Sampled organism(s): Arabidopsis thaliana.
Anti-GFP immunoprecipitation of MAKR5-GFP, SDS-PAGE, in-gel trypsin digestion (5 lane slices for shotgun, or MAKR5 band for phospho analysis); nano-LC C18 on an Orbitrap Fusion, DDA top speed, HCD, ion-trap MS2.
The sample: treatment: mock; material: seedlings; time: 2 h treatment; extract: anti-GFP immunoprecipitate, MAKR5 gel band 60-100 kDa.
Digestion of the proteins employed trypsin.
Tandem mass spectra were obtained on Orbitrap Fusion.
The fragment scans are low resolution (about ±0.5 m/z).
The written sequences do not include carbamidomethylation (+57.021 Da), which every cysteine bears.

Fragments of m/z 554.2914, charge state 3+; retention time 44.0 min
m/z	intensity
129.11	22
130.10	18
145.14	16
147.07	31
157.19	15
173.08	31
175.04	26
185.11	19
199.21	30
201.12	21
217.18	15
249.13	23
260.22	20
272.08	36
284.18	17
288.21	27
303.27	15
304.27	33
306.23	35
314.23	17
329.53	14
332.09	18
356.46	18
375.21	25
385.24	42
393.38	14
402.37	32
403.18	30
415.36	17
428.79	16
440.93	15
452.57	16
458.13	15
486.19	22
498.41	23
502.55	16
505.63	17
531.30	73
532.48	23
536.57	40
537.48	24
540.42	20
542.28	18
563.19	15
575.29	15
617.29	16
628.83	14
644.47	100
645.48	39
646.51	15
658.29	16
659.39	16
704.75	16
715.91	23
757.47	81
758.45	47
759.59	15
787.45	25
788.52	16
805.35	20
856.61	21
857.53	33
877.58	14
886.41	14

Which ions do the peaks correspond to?
y1 +K 147.07
y2 +L 260.22
y4 +AA 402.37
y5 +E 531.30
y6 +I 644.47
y7 +I 757.47
y8 +V 856.61
y8++ 428.79
b2 +AT 173.08
b3 +D 288.21
b4 +S 375.21
b6 +EA 575.29
b8 +TE 805.35
y1-H2O 129.11
y3-NH3 314.23
y4-NH3 385.24
b5-H2O 486.19
b7-H2O 658.29
b9-H2O 886.41
a2 145.14
y5 iso1 532.48
y6 iso1 645.48
y7 iso1 758.45

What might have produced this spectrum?
ATDSEATEVIIEAALK
Conf.: very high, 99%
Other possibilities: -

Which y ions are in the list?
y1, y2, y4, y5, y6, y7 and y8.

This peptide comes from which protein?
Pyruvate kinase (MAH20.13, Q9FNN1), residues 463 to 478.

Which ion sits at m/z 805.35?
m/z 805.35, ion b8, the first 8 residues (ATDSEATE), charge 1+.

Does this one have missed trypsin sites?
No missed cleavages.